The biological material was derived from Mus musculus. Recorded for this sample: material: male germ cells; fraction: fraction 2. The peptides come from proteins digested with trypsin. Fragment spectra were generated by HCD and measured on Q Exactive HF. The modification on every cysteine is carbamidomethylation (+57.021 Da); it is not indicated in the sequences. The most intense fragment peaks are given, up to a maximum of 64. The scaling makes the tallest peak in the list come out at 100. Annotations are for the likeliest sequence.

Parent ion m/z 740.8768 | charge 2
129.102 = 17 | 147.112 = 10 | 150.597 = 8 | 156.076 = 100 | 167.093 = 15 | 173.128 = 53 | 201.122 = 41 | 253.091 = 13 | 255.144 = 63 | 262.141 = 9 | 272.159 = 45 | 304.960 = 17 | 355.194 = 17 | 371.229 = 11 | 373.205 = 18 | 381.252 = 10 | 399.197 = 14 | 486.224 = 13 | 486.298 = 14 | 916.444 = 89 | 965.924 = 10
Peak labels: 147.112 -> y1 +K | 262.141 -> y2 +D | 399.197 -> y3 +H | 486.224 -> y4 +S | 916.444 -> y8 | 201.122 -> b2 +SL | 272.159 -> b3 +A | 371.229 -> b4 +V | 129.102 -> y1-H2O | 173.128 -> a2 | 253.091 -> int HD
Match: SLAVGHPGYISHDK
Estimated probability: 99%
Close rivals: nothing close
PTMs: none | Elemental formula: C66H101N19O20 | Mass error: -5.4 ppm | Backbone bonds with an ion: 8 of 13 | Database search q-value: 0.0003 | Protein match: Folliculin (Flcn, Q8QZS3) | Organism: Mus musculus | Residues whose order the peaks leave open: S1-L2, G5-H6, P7-I10